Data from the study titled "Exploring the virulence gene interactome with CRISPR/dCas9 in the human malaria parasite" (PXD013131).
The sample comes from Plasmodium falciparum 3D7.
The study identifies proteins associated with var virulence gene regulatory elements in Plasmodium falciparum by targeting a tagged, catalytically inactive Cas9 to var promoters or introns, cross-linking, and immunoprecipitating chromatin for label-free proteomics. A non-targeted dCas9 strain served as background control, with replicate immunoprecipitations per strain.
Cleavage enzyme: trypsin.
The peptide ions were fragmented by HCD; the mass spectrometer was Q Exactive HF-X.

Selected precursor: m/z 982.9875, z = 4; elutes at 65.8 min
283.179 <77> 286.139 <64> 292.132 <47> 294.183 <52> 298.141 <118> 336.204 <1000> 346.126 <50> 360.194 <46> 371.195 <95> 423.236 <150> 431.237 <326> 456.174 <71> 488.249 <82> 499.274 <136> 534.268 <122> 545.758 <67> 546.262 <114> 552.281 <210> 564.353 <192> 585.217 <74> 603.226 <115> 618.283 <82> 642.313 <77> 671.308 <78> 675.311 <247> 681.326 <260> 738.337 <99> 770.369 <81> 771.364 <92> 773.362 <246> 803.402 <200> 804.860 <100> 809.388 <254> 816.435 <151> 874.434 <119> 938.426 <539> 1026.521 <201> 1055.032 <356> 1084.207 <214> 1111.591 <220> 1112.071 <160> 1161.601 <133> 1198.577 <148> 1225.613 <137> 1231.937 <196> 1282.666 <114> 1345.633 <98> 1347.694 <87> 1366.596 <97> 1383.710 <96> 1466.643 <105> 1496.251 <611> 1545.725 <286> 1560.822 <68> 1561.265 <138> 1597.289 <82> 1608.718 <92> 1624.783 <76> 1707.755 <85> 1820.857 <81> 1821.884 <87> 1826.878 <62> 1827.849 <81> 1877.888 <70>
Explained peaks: 336.204 = b3; 1496.251 = y29++; 938.426 = b9; 1055.032 = y21++; 431.237 = y4; 1545.725 = y15; 681.326 = b6; 809.388 = b8; 675.311 = y6; 773.362 = y15++; 1111.591 = y22++; 552.281 = b5; 1026.521 = y20++; 803.402 = y7; 423.236 = b4; 1198.577 = y35+++; 1225.613 = y24++; 534.268 = b5-H2O; 874.434 = y8; 298.141 = internal AEP; 546.262 = y5; 804.860 = b15++; 738.337 = b7; 1366.596 = b13; 1608.718 = b15; 1347.694 = y26++; 618.283 = b12++; 488.249 = y9++; 1820.857 = b17; 671.308 = internal PEAMLE; 283.179 = internal GPK; 1624.783 = y32++; 1877.888 = b18; 545.758 = y10++; 1826.878 = y18; 346.126 = internal SEE; 360.194 = y3
Interpretation: VHVSEEGAEPEAMLEVLGPKPALPAGTEDTAKEDAANR
Match confidence: 99%
Formula: C167H270N46O61S
Precursor error: +1.2 ppm
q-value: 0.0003
Organism: Bos taurus
Precursor neutral mass: 3927.921 Da
Residues the ladder does not order: V1-V3, P10-A12, P19-K20, P21-L23, P24-E28, A36-R38